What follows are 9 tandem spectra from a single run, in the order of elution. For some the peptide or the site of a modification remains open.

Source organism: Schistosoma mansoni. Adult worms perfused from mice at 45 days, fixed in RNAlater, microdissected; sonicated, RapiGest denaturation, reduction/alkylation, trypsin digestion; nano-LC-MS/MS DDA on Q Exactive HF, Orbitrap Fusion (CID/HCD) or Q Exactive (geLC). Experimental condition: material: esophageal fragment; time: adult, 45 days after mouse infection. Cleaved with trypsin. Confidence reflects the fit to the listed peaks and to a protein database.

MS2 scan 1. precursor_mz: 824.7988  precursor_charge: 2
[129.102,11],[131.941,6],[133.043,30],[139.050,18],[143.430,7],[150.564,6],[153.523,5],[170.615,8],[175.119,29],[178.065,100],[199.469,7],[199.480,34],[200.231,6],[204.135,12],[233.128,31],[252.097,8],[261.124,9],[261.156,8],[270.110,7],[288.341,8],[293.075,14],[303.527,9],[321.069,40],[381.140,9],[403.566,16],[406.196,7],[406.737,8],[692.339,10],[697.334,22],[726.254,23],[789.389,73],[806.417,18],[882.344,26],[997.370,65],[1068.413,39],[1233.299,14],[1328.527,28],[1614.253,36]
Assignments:
* 204.135 = y2 +GK
* 406.196 = y4 +SD
* 726.254 = y6 +C[+57.0215]C[+57.0215]
* 882.344 = y8 +GV
* 997.370 = y9 +N[+0.9840]
* 1068.413 = y10 +A
* 1328.527 = y12 +PY
* 321.069 = b2 +C[+57.0215]C[+57.0215]
* 129.102 = y1-18
* 133.043 = a1
* 293.075 = a2
Suggested sequence: C[+57.0215]C[+57.0215]PYAN[+0.9840]GVC[+57.0215]C[+57.0215]SDGK
ID confidence: confident, 99%
Competing matches: none found

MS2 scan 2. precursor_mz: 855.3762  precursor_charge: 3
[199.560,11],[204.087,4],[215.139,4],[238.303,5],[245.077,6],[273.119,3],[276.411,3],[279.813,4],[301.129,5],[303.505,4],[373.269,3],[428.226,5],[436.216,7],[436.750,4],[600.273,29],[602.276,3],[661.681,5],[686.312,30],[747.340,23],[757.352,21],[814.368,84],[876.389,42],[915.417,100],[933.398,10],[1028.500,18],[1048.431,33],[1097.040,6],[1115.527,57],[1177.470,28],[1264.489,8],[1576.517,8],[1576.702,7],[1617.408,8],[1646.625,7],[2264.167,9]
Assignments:
* 436.216 = y4
* 686.312 = y6 +SY
* 757.352 = y7 +A
* 814.368 = y8 +G
* 915.417 = y9 +T
* 1028.500 = y10 +L
* 1115.527 = y11 +S
* 428.226 = b3 +[+57.0215]-RVD
* 600.273 = b5 +GD
* 747.340 = b6 +F
* 876.389 = b7 +E
* 933.398 = b8 +G
* 1048.431 = b9 +D
* 1177.470 = b10 +E
* 1264.489 = b11 +S
* 215.139 = int LT
* 245.077 = int DE
* 273.119 = int SNA
Suggested sequence: [+57.0215]-RVDGDFEGDESNASLTGASYSSSR
ID confidence: leaning, 70%
Competing matches: none found

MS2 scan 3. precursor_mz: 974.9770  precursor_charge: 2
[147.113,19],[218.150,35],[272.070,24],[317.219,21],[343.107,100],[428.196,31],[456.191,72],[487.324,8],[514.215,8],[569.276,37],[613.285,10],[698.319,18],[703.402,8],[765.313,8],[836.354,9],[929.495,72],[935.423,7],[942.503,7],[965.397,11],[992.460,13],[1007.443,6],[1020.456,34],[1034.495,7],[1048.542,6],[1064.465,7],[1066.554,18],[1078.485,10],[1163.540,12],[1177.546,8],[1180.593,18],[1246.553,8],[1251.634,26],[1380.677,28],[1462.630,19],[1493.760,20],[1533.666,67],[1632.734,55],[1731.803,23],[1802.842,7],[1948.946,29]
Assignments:
* 147.113 = y1 +K
* 218.150 = y2 +A
* 317.219 = y3 +V
* 487.324 = y5 +AV
* 703.402 = y7 +SE
* 929.495 = y9 +PE
* 1066.554 = y10 +H
* 1180.593 = y11 +N
* 1251.634 = y12 +A
* 1380.677 = y13 +E
* 1493.760 = y14 +L
* 272.070 = b2 +C[+57.0215]Q[-17.0265]
* 343.107 = b3 +A
* 456.191 = b4 +L
* 569.276 = b5 +L
* 698.319 = b6 +E
* 1020.456 = b9 +ANH
* 1246.553 = b11 +PE
* 1462.630 = b13 +SE
* 1533.666 = b14 +A
* 1632.734 = b15 +V
* 1731.803 = b16 +V
* 1802.842 = b17 +A
* 1048.542 = y10-18
* 428.196 = a4
* 992.460 = a9
* 1948.946 = parent
* 514.215 = int PESEA
* 613.285 = int PESEAV
Suggested sequence: C[+57.0215]Q[-17.0265]ALLEANHPESEAVVAK
ID confidence: leaning, 75%
Competing matches: none found

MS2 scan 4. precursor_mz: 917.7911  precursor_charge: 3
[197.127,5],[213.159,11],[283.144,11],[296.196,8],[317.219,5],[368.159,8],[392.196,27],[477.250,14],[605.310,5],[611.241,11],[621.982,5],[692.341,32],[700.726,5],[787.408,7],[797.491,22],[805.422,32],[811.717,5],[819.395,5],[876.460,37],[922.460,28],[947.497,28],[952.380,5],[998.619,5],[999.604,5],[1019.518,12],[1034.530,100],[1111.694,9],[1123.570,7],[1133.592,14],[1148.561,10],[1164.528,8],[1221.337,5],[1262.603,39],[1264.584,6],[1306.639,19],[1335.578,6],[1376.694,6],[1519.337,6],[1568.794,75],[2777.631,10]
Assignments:
* 317.219 = y3 +GIK
* 477.250 = y4 +C[+57.0215]
* 605.310 = y5 +Q
* 692.341 = y6 +S
* 805.422 = y7 +L
* 876.460 = y8 +A
* 947.497 = y9 +A
* 1034.530 = y10 +S
* 1133.592 = y11 +V
* 1376.694 = y14 +GDA
* 213.159 = b2 +VL
* 922.460 = b8
* 1019.518 = b9 +P
* 1148.561 = b10 +E
* 1262.603 = b12 +GG
* 787.408 = y7-18
* 296.196 = b3-18
Suggested sequence: VLTVEDH[+57.0215]APEGGIGDAVSAALSQC[+57.0215]GIK
ID confidence: leaning, 65%
Competing matches: none found

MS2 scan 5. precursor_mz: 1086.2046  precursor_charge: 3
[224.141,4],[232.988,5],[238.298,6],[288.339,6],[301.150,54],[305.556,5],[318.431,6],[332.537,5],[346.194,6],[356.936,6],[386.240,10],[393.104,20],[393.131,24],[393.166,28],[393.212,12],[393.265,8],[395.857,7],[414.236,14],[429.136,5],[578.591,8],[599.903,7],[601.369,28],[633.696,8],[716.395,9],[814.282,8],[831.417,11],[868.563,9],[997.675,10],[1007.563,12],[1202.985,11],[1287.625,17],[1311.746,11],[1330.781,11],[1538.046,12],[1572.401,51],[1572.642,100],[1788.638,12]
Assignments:
* 601.369 = y5
* 716.395 = y6 +D
* 831.417 = y7 +D
* 1287.625 = y11
* 301.150 = b3 +TAQ
* 414.236 = b4 +I
* 386.240 = a4
Suggested sequence: TAQILEDTLDEQINRLDNLNDDDLEAIR picked at isotope +1
ID confidence: tentative, 55%
Competing matches: none found

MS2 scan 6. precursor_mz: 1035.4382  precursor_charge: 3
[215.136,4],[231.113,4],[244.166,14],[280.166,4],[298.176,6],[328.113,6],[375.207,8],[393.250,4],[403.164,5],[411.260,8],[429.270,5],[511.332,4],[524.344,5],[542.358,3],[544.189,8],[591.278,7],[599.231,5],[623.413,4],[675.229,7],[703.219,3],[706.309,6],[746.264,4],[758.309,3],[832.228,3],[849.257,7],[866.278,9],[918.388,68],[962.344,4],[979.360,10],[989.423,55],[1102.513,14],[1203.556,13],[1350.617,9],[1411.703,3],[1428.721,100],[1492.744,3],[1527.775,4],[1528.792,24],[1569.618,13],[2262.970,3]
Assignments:
* 244.166 = y2 +PK
* 375.207 = y3 +M
* 591.278 = y5 +SE
* 706.309 = y6 +D
* 918.388 = y8 +PD
* 989.423 = y9 +A
* 1102.513 = y10 +I
* 1203.556 = y11 +T
* 1350.617 = y12 +F
* 703.219 = b6
* 866.278 = b7 +Y
* 979.360 = b8 +I
* 849.257 = b7-17
* 962.344 = b8-17
* 328.113 = int PDD
* 403.164 = int WES
* 544.189 = int PDDSE
* 675.229 = int PDDSEM
Suggested sequence: NN[+0.9840]DDDQYIWESSAGGTFTIAPDDSEMPK
ID confidence: tentative, 55%
Competing matches: N[+0.9840]NDDDQYIWESSAGGTFTIAPDDSEMPK (doubtful, 15%); NNDDDQ[+0.9840]YIWESSAGGTFTIAPDDSEMPK (doubtful, 15%)
The fragments leave the site open.

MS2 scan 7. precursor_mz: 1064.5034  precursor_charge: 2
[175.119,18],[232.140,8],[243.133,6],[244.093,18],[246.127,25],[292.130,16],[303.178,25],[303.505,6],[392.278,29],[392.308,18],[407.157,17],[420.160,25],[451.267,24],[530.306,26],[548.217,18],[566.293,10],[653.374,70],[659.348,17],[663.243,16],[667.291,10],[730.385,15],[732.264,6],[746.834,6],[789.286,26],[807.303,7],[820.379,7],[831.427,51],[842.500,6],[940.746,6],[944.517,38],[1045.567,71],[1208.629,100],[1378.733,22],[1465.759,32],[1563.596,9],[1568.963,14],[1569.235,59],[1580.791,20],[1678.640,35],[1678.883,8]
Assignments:
* 175.119 = y1 +R
* 232.140 = y2 +G
* 303.178 = y3 +A
* 530.306 = y5 +NI
* 659.348 = y6 +E
* 730.385 = y7 +A
* 831.427 = y8 +T
* 944.517 = y9 +L
* 1045.567 = y10 +T
* 1208.629 = y11 +Y
* 1378.733 = y13 +GL
* 1465.759 = y14 +S
* 1580.791 = y15 +D
* 420.160 = b3 +C[+39.9949]IY
* 548.217 = b4 +Q
* 663.243 = b5 +D
* 807.303 = b7 +SG
* 732.264 = b6-18
* 789.286 = b7-18
* 244.093 = int QD
* 292.130 = int YQ
* 407.157 = int YQD
Suggested sequence: C[+39.9949]IYQDSGLYTLTAENIAGR
ID confidence: leaning, 70%
Competing matches: none found

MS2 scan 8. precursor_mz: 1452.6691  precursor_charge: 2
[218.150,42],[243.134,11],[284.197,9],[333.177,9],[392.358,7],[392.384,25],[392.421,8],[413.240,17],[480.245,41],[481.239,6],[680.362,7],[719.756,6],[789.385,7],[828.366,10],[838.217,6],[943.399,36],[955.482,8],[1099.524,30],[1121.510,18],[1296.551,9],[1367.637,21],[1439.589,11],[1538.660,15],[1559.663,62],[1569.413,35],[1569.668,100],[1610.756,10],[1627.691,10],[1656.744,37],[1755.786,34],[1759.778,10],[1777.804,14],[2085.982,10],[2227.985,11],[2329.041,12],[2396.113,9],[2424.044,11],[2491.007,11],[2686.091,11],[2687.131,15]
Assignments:
* 218.150 = y2 +AK
* 333.177 = y3 +D
* 480.245 = y4 +F
* 680.362 = y6 +SI
* 955.482 = y9 +TSS
* 1099.524 = y11 +GS
* 1656.744 = y16
* 1755.786 = y17 +V
* 2227.985 = y21
* 2329.041 = y22 +T
* 284.197 = b3 +GIL
* 413.240 = b4 +E
* 1559.663 = b14
* 243.134 = int LE
Suggested sequence: GILEYTEDEVVSSDFVGSTSSSIFDAK with a sodium ion in place of a proton (+21.982 Da) (unlocalised)
ID confidence: fairly confident, 90%
Competing matches: none found

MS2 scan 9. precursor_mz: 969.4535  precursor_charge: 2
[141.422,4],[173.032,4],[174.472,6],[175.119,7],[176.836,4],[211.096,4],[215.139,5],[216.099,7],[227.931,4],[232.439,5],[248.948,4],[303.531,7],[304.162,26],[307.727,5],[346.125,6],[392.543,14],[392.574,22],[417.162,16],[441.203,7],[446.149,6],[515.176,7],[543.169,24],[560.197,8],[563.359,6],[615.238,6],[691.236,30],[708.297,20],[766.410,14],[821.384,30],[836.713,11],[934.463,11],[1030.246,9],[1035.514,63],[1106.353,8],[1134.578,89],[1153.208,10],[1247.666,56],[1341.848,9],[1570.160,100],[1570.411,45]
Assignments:
* 175.119 = y1 +R
* 304.162 = y2 +E
* 708.297 = y6
* 821.384 = y7 +L
* 934.463 = y8 +I
* 1035.514 = y9 +T
* 1134.578 = y10 +V
* 1247.666 = y11 +I
* 446.149 = b4
* 560.197 = b5 +N
* 691.236 = b6 +M
* 543.169 = b5-17
* 216.099 = a2
* 215.139 = int TI
Suggested sequence: [+57.0215]-GESDNMIVTILSAMDER
ID confidence: leaning, 65%
Competing matches: none found